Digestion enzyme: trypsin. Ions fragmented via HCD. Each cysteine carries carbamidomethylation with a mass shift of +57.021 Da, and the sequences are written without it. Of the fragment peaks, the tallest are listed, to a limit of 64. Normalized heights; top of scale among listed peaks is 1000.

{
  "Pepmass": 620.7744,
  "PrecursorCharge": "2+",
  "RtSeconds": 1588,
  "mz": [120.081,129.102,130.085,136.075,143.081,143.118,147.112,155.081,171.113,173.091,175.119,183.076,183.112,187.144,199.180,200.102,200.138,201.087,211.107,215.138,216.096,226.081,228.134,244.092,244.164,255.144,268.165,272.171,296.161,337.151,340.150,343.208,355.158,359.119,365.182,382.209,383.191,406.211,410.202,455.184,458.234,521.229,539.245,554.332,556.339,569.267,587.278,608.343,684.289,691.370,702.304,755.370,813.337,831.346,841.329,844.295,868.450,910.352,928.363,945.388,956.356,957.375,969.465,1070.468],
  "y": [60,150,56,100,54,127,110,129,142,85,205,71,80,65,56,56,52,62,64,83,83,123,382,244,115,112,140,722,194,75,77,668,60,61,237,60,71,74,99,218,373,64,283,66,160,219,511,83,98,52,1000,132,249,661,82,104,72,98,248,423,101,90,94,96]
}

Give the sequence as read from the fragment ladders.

With m/z 620.7744 and charge 2+, the precursor has a neutral mass of 1239.534 Da.

y ladder from the C-terminus, baseline water + proton = 19.018:
y1 175.119: +156.101 = R
y2 272.171: +97.052 = P
y3 343.208: +71.037 = A
y4 458.234: +115.026 = D
y5 587.278: +129.044 = E
y6 702.304: +115.026 = D
y7 831.346: +129.042 = E
y8 945.388: +114.042 = N
Interval from the last y ion to the full peptide (MH+): 295.15 = a gap (residues unknown)

Series: b; read from: N-terminus; start: a proton (1.007):
b ion 183.076: +182.069 = a gap (residues unknown)
b ion 296.161: +113.085 = L/I
b ion 410.202: +114.041 = N
b ion 539.245: +129.043 = E

Together the steps give [gap 182.069]LNEDEDAPR, with each open stretch written as its mass. Any L could be I.

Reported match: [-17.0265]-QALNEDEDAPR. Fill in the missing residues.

182.069 Da is [-17.0265]-QA, whose residues add up to 182.069.
Total: 1239.537 Da calculated, 1239.534 Da from the precursor.

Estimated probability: 0.99
What each peak is:
a2	155.081
y1	175.119
b2	183.076
internal LN-CO	200.138
internal NE-CO	216.096
internal NE-H2O	226.081
internal LN	228.134
internal NE	244.092
y2-NH3	255.144
a3	268.165
y2	272.171
b3	296.161
y3	343.208
internal NED	359.119
a4	382.209
b4	410.202
y4	458.234
b5-H2O	521.229
b5	539.245
y5-H2O	569.267
y5	587.278
y6-H2O	684.289
y6	702.304
y7-H2O	813.337
y7	831.346
y8-NH3	928.363
y8	945.388